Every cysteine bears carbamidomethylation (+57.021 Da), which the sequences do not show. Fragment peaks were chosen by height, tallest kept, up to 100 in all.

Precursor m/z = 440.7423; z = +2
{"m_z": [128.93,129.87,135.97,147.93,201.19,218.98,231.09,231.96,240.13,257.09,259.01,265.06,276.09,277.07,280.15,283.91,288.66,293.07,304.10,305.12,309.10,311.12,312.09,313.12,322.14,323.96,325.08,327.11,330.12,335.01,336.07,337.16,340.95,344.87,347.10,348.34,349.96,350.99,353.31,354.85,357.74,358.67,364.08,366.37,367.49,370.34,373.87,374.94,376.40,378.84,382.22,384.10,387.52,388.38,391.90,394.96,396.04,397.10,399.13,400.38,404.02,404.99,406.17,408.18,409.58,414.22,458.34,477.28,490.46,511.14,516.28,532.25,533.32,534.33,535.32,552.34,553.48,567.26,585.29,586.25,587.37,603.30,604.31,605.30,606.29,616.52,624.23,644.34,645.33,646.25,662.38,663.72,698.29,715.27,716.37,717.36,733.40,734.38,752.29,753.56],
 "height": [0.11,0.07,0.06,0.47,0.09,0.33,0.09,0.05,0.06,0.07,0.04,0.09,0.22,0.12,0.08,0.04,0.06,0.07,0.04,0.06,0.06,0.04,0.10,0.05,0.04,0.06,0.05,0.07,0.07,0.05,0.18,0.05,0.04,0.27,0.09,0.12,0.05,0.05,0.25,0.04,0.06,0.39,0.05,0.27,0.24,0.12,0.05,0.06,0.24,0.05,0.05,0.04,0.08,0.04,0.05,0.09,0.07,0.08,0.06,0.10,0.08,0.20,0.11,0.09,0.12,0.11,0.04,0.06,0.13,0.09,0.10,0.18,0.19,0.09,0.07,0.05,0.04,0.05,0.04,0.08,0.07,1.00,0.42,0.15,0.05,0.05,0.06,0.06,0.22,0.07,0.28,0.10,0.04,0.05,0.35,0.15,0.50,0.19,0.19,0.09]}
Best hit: KKLYEAE
Certainty: 0.99
Formula: C40H65N9O13
Theoretical neutral mass: 879.4702 Da
Cleavages seen: 6 of 6
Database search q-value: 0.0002
Protein's organism: Schizosaccharomyces pombe
Neutral mass: 879.470 Da
Peak identities:
  733.40 b6+
  147.93 y1+
  716.37 b6-NH3+
  218.98 y2+
  662.38 b5+
  353.31 b3-NH3+
  645.33 b5-NH3+
  533.32 b4+
  734.38 b6+ M+1
  752.29 y6+
  717.36 b6-NH3+ M+1
  370.34 b3+
  516.28 b4-NH3+
  511.14 y4+
  534.33 b4+ M+1
  646.25 b5-NH3+ M+1
  257.09 b2+
  330.12 y3-H2O+
  644.34 b5-H2O+
  135.97 Y immonium
  240.13 b2-NH3+
  624.23 y5+

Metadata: The sample comes from Schizosaccharomyces pombe OY26. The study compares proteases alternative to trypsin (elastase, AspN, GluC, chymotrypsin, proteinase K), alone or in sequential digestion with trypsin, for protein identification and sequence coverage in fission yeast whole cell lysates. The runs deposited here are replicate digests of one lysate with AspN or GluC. Recorded for this sample: strain: oy26; material: whole cell lysate; extract: in-gel digest with GluC. Enzyme: Glu-C. How were the spectra acquired? On LTQ Orbitrap Elite, using CID. The fragment scans are low resolution (about ±0.5 m/z).